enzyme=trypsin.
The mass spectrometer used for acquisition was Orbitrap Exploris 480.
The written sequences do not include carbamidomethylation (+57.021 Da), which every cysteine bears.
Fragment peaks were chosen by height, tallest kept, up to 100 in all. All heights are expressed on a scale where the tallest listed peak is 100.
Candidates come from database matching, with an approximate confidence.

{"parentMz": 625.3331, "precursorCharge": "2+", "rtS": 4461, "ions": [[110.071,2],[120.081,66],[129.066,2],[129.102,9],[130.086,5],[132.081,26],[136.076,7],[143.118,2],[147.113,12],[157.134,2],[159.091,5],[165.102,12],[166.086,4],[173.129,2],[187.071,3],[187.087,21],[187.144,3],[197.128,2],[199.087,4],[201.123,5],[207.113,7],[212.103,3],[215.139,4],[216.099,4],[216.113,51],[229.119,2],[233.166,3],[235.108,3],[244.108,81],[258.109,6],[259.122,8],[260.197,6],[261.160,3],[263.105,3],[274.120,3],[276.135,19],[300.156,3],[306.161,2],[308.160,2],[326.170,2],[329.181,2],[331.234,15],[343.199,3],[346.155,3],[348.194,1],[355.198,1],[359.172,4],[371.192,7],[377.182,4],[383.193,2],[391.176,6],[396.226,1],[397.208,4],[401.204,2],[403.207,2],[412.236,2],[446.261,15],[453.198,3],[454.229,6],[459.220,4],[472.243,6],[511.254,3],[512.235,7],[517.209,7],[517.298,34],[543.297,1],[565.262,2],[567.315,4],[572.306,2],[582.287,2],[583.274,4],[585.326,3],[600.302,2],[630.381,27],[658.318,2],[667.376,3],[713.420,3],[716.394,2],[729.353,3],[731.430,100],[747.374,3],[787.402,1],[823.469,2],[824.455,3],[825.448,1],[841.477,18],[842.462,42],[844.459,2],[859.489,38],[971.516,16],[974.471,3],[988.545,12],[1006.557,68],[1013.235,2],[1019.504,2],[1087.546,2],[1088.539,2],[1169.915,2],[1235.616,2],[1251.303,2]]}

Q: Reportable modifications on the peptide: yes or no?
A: No modifications to list.

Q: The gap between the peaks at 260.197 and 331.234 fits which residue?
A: Gap: 71.037 | Match: alanine (A) | Residue mass: 71.037

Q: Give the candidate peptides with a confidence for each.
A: GWFQTIADALK
Chance of being right: 99%
Other candidates: none

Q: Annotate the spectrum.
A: 120.081 imm(F), 129.102 y_1-18, 130.086 y_1-17, 147.113 y_1, 159.091 imm(W), 187.071 internal-AD, 187.144 internal-TI-28, 197.128 internal-TI-18, 215.139 internal-TI, 216.113 a_2, 244.108 b_2, 258.109 internal-ADA, 260.197 y_2, 276.135 internal-FQ, 300.156 internal-IAD, 331.234 y_3, 343.199 internal-QTI, 359.172 internal-FQT-18, 371.192 internal-IADA, 377.182 internal-FQT, 391.176 b_3, 401.204 internal-TIAD, 446.261 y_4, 517.298 y_5, 630.381 y_6, 713.420 y_7-18, 731.430 y_7, 841.477 y_8-18, 842.462 y_8-17, 859.489 y_8, 988.545 y_9-18, 1006.557 y_9

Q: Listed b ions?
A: b2 and b3.